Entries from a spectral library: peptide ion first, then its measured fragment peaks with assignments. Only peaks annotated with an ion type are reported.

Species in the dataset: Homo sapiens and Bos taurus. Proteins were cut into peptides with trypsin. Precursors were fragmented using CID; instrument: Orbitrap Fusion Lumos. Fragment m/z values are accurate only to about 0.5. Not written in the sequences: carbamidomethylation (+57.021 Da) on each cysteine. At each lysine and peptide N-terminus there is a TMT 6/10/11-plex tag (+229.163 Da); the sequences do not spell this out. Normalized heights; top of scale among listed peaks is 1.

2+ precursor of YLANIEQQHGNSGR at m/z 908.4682
393.26/0.78 = b1
490.24/0.37 = y5
506.31/0.79 = b2
507.31/0.25 = b2 isotope
577.38/0.74 = b3
627.29/0.62 = y6
691.35/1.00 = b4
755.34/0.40 = y7
804.41/0.76 = b5
805.45/0.42 = b5 isotope
865.33/0.28 = y8-H2O
866.34/0.33 = y8-NH3
883.40/0.87 = y8
884.36/0.37 = y8 isotope
933.47/0.97 = b6
934.42/0.45 = b6 isotope
1012.38/0.94 = y9
1013.38/0.43 = y9 isotope
1061.46/0.36 = b7
1125.42/0.40 = y10
1126.40/0.26 = y10 isotope
1189.48/0.48 = b8
1239.43/0.79 = y11
1240.46/0.54 = y11 isotope
1310.50/0.78 = y12
1311.47/0.66 = y12 isotope
1326.59/0.27 = b9
1423.56/0.68 = y13
1424.56/0.45 = y13 isotope
Confidence in the match: secure

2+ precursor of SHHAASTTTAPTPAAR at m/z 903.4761
317.23/0.14 = b1 or y3
414.22/0.19 = y4
426.24/0.13 = a2
454.22/0.44 = b2
563.29/0.21 = a3
591.31/0.66 = b3
592.26/0.15 = b3 isotope
612.30/0.52 = y6
613.33/0.14 = y6 isotope
634.36/0.15 = a4
662.30/0.61 = b4
663.28/0.15 = b4 isotope
683.32/0.31 = y7
733.37/0.44 = b5
734.35/0.12 = b5 isotope
745.34/0.23 = y15^2+ or b13^2+
784.36/0.24 = y8
802.35/0.15 = b6-H2O
820.37/0.12 = b6
868.39/0.17 = y9-NH3
885.41/0.96 = y9
894.40/0.14 = precursor-H2O^2+
986.44/0.29 = y10
987.44/0.23 = y10 isotope
1073.49/0.72 = y11
1074.53/0.26 = y11 isotope
1105.44/0.18 = b9-H2O
1144.48/0.97 = y12
1145.53/0.61 = y12 isotope
1176.49/0.27 = b10-H2O
1194.53/0.31 = b10
1195.49/0.20 = b10 isotope
1215.53/1.00 = y13
1216.49/0.66 = y13 isotope
1352.61/0.78 = y14
1353.56/0.53 = y14 isotope
1374.57/0.15 = b12-H2O
1489.69/0.19 = y15 or b13
1631.67/0.13 = b15
1632.68/0.12 = b15 isotope
Confidence in the match: secure

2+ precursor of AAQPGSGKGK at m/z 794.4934
301.24/0.19 = b1
344.17/0.06 = a2
372.24/0.21 = b2
376.29/0.14 = y1
472.26/0.10 = a3
500.29/0.47 = b3
501.26/0.12 = b3 isotope
544.94/0.38 = y7^2+
637.38/0.07 = b5-NH3
644.45/0.10 = y9^2+
741.28/0.06 = b6
772.58/0.07 = y3-H2O
780.35/0.12 = b7-H2O
847.56/0.08 = y4
934.58/0.13 = y5
991.55/0.07 = y6
1088.63/1.00 = y7
1089.65/0.50 = y7 isotope
1155.60/0.08 = b8
1287.70/0.09 = y9
1288.69/0.08 = y9 isotope
Confidence in the match: secure

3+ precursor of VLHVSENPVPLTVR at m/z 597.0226
290.19/0.13 = b3^2+
339.69/0.10 = b4^2+
383.24/0.20 = b5^2+
442.29/0.12 = b2
447.76/0.19 = b6^2+
495.76/0.09 = b7-H2O^2+
504.76/1.00 = b7^2+
553.28/0.38 = b8^2+
579.35/0.38 = b3
580.32/0.17 = b3 isotope
585.33/0.93 = y5
591.16/0.11 = precursor-H2O^3+
678.43/0.22 = b4
679.44/0.08 = b4 isotope
684.40/0.09 = y6
707.80/0.07 = b11^2+
781.43/0.97 = y7
782.41/0.42 = y7 isotope
808.43/0.08 = b13^2+
894.45/0.08 = b6
895.44/0.25 = y8
896.44/0.11 = y8 isotope
1008.43/0.15 = b7
1009.46/0.08 = b7 isotope
1024.46/0.07 = y9
1111.47/0.10 = y10
1112.53/0.07 = y10 isotope
Confidence in the match: secure